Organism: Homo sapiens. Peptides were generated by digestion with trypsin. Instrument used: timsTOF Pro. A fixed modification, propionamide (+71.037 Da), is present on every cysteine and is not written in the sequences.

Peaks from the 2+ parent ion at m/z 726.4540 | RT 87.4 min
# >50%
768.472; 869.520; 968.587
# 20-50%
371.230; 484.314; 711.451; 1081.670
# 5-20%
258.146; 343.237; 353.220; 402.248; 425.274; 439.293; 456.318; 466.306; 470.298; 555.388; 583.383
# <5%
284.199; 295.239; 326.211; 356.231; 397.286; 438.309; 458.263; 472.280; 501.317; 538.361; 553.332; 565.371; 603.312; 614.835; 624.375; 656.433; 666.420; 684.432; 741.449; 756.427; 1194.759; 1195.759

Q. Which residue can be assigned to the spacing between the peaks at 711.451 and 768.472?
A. The step is 57.021; glycine (G) has residue mass 57.021 and matches it.

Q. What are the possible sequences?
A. SGLLLVTGPLVLNR
Assignment confidence: firm
Other contenders: none

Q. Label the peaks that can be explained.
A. 258.146 -> b3, 284.199 -> internal-GLL, 343.237 -> a4, 353.220 -> b4-H2O, 371.230 -> b4, 402.248 -> y3, 456.318 -> a5, 466.306 -> b5-H2O, 484.314 -> b5, 501.317 -> y4, 555.388 -> a6, 565.371 -> b6-H2O, 583.383 -> b6, 656.433 -> a7, 666.420 -> b7-H2O, 684.432 -> b7, 711.451 -> y6, 741.449 -> b8, 768.472 -> y7, 869.520 -> y8, 968.587 -> y9, 1081.670 -> y10, 1194.759 -> y11, 1195.759 -> y11 M+1

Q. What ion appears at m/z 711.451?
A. m/z: 711.451 | Ion: y6 | Description: the last 6 residues (PLVLNR), charge 1+

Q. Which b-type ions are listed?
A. b3, b4, b5, b6, b7 and b8.